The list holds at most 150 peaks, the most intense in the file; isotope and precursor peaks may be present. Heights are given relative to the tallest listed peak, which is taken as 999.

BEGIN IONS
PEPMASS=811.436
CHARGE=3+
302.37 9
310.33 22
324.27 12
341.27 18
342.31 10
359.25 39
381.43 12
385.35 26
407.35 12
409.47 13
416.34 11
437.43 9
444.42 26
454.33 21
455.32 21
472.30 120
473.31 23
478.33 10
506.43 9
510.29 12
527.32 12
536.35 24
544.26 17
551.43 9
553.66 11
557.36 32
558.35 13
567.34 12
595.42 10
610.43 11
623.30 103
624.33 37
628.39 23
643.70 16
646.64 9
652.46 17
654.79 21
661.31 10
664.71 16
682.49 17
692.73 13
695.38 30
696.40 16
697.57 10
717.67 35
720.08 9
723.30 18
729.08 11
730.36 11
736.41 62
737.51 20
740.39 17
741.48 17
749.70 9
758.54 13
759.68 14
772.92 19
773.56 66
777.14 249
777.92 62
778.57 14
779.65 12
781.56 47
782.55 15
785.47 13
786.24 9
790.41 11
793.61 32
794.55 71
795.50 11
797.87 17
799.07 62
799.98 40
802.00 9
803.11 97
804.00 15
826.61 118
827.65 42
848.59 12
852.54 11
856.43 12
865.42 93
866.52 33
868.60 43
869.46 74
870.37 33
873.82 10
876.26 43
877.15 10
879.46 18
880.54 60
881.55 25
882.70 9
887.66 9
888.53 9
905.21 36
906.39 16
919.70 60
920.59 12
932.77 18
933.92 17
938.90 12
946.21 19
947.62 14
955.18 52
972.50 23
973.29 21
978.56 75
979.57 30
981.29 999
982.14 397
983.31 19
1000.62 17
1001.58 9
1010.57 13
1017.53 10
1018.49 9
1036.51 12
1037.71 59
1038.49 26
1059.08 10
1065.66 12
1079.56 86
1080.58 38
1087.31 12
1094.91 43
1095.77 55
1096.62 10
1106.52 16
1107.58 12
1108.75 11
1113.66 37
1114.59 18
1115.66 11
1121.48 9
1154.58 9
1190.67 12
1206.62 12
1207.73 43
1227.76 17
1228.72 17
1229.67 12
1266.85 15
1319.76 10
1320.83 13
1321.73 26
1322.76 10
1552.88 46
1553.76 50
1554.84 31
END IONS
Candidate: DKDIPLVVPEVNPHAIAGYTQR (prob. 99%)
Modified residues: none
Molecular formula: C109H174N30O33
Calculated monoisotopic mass: 2431.2860 Da
Share of listed intensity explained: 41%
Bond coverage: 9 of 21
Stretches of unproven order: D1-D3, P5-L6, P9-N12, P13-H14, A15-I16, G18-R22
Labelled peaks: b(3) = 359.25 | b(4)-H2O = 454.33 | b(4)-NH3 = 455.32 | b(4) = 472.30 | b(4) isotope = 473.31 | y(10) 2+ = 557.36 | y(6) = 695.38 | y(6) isotope = 696.40 | y(14) 2+ = 777.14 | b(7) = 781.56 | b(7) isotope = 782.55 | y(15) 2+ = 826.61 | b(16) 2+ = 869.46 | y(16) 2+ = 876.26 | b(8) = 880.54 | b(8) isotope = 881.55 | b(17) 2+ = 905.21 | y(18) 2+ = 981.29 | y(19) 2+ = 1037.71 | y(10) = 1113.66 | y(10) isotope = 1114.59 | y(14) = 1552.88 | b(14) = 1553.76 | b(14) isotope = 1554.84

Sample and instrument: Species in the dataset: Bathymodiolus thermophilus and Bathymodiolus azoricus. Experimental condition: material: gill tissue. Proteolytic enzyme: trypsin. The fragment scans are low resolution (about ±0.5 m/z).